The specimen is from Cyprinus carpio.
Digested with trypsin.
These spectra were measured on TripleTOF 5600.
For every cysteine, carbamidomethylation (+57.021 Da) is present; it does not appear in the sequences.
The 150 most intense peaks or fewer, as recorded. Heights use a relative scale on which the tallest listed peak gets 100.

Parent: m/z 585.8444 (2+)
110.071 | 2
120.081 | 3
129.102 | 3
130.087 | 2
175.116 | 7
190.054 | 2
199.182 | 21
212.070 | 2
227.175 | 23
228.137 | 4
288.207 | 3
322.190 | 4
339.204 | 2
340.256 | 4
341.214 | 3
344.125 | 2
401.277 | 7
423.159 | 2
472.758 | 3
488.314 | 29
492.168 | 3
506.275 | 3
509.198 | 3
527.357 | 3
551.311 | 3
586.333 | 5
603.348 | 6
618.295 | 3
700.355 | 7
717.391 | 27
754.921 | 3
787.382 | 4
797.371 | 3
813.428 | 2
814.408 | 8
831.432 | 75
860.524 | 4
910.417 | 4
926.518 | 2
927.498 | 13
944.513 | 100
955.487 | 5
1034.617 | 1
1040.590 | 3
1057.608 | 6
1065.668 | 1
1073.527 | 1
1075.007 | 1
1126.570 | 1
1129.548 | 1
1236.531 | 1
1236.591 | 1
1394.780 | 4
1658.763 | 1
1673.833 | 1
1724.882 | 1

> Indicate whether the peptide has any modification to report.
No reportable modification.

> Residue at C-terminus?
Arginine (R).

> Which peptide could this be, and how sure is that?
LLLNNDSLLR [firm, 99%]

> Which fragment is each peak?
- y1, 175.116
- y2, 288.207
- y4, 488.314
- y5, 603.348
- y6, 717.391
- y7, 831.432
- y8, 944.513
- y8(2+), 472.758
- y9, 1057.608
- b2, 227.175
- b3, 340.256
- y6-NH3, 700.355
- y7-H2O, 813.428
- y7-NH3, 814.408
- y8-H2O, 926.518
- y8-NH3, 927.498
- y9-NH3, 1040.590
- b5-NH3, 551.311
- a2, 199.182